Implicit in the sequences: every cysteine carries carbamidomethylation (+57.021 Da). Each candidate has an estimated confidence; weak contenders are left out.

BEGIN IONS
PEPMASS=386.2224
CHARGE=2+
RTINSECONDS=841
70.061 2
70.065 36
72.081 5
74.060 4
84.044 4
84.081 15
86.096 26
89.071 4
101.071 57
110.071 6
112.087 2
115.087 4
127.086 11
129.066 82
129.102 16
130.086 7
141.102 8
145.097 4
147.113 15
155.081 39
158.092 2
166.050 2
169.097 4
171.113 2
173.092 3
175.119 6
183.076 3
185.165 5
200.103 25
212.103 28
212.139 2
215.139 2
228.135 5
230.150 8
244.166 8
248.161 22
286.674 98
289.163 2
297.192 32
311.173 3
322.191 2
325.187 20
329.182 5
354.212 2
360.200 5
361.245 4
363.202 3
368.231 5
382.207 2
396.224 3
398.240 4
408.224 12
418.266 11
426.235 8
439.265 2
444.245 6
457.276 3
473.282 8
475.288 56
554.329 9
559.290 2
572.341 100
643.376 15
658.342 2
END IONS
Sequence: GAAPGGLTK (firm)
Chemical formula: C33H58N10O11 | Monoisotopic mass: 770.4287 Da | Precursor error: +2.1 ppm | Explained intensity: 83% | Bond coverage: 7 of 8 | Source protein: Eukaryotic translation initiation factor 5B (TGME49_214270, S8GDQ5) | Taxon: Toxoplasma gondii | Neutral mass: 770.430 Da
Peak identities:
572.341,y6
286.674,y6++
129.066,b2
101.071,a2
475.288,y5
155.081,internal PG
70.065,Imm-P
212.103,internal PGG
86.096,Imm-L/I
200.103,b3
248.161,y2
325.187,internal PGGL
129.102,y1-H2O
147.113,y1
643.376,y7
84.081,Imm-K-NH3
127.086,internal PG-CO
418.266,y4
554.329,y6-H2O
426.235,internal PGGLT
141.102,internal AP-CO
230.150,y2-H2O
130.086,y1-NH3
329.182,internal GGLT
228.135,internal GGL
169.097,internal AP
361.245,y3
74.060,Imm-T
457.276,y5-H2O
171.113,internal GL
215.139,internal LT
322.191,y7++

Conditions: In terms of species, the sample is from Toxoplasma gondii ME49. Experimental condition: strain: ME49; extract: in-gel tryptic digest. The sample was digested using trypsin. Spectra were acquired on Orbitrap Eclipse.